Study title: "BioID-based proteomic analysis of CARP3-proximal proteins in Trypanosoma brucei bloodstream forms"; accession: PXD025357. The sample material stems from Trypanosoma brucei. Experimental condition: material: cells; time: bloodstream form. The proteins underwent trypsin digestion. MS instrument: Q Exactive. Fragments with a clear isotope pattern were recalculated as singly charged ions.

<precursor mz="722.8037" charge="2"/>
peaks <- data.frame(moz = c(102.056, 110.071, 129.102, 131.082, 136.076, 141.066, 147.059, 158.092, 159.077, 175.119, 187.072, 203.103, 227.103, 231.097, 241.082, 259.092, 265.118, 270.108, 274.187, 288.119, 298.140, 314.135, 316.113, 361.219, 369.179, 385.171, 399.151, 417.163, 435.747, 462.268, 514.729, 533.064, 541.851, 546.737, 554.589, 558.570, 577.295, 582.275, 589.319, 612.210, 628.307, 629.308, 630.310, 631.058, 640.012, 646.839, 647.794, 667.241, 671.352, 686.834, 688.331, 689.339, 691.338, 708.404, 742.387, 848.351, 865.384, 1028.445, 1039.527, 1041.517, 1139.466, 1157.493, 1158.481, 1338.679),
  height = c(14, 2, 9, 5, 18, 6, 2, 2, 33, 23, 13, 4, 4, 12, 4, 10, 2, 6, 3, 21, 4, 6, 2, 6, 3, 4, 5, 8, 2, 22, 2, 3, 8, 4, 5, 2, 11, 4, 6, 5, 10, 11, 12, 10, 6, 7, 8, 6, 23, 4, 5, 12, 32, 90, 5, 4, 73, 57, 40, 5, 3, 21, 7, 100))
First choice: TGEEYC[Propionamide]NDTSVR - fairly high
PTMs: propionamide on C6 | Precursor mass error: -0.5 ppm | Cleavages seen: 10 of 11 | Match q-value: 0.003 | Source protein: Paraflagellar rod component (Tb10.6k15.0810, Q38A18) | Location: 470-481 | Stretches of unproven order: T1-G2
Interpreted peaks: [(102.056, "Imm-E"), (131.082, "a2"), (136.076, "Imm-Y"), (141.066, "b2-18"), (158.092, "y1-17"), (159.077, "b2"), (175.119, "y1"), (187.072, "internal-GE"), (231.097, "internal-EE-28"), (241.082, "internal-EE-18"), (259.092, "internal-EE"), (270.108, "b3-18"), (274.187, "y2"), (288.119, "b3"), (316.113, "internal-GEE"), (361.219, "y3"), (399.151, "b4-18"), (417.163, "b4"), (462.268, "y4"), (514.729, "y8^2"), (577.295, "y5"), (691.338, "y6"), (848.351, "y7-17"), (865.384, "y7"), (1028.445, "y8"), (1157.493, "y9")]